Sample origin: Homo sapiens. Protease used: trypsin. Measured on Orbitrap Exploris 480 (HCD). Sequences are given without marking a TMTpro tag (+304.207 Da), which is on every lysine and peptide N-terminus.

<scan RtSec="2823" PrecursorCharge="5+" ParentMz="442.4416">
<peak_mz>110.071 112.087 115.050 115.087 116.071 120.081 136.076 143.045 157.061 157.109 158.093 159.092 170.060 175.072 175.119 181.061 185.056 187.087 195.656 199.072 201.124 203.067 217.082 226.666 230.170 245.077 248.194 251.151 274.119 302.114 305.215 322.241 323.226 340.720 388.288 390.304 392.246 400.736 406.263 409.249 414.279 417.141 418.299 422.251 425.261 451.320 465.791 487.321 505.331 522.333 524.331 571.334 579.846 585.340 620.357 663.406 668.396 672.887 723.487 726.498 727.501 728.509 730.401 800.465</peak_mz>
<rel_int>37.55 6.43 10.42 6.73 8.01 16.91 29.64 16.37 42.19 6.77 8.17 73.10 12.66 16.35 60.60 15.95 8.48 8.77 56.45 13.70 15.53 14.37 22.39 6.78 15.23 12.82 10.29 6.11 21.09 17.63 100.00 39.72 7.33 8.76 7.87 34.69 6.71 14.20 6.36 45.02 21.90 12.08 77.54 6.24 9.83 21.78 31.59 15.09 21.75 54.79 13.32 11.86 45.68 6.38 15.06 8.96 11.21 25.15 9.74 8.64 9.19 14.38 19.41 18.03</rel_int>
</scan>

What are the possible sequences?
ISDEDWDIIHRVHLR
Match probability: 0.99

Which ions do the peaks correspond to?
110.071  Imm-H
112.087  Imm-R-NH3
157.109  y1-H2O
158.093  y1-NH3
159.092  Imm-W
175.072  int. SD-CO
175.119  y1
185.056  int. SD-H2O
203.067  int. SD
217.082  int. DE-CO
245.077  int. DE
251.151  int. IH
274.119  int. DW-CO
302.114  int. DW
305.215  tag ion
340.720  y5++
390.304  a1
400.736  y6-NH3++
409.249  y6++
417.141  int. DWD
418.299  b1
425.261  y3
465.791  y7++
487.321  b2-H2O
505.331  b2
522.333  y8++
524.331  y4
571.334  y9-NH3++
579.846  y9++
620.357  b3
663.406  y5-NH3
672.887  y10++
730.401  y11++
800.465  y6-NH3

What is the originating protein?
Peroxisomal multifunctional enzyme type 2 (HSD17B4, P51659), residues 111 to 125.

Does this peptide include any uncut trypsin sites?
After R11; 1 in total.

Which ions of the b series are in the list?
b1, b2 and b3.

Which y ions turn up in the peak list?
y1, y3, y4, y5, y6, y7, y8, y9, y10 and y11.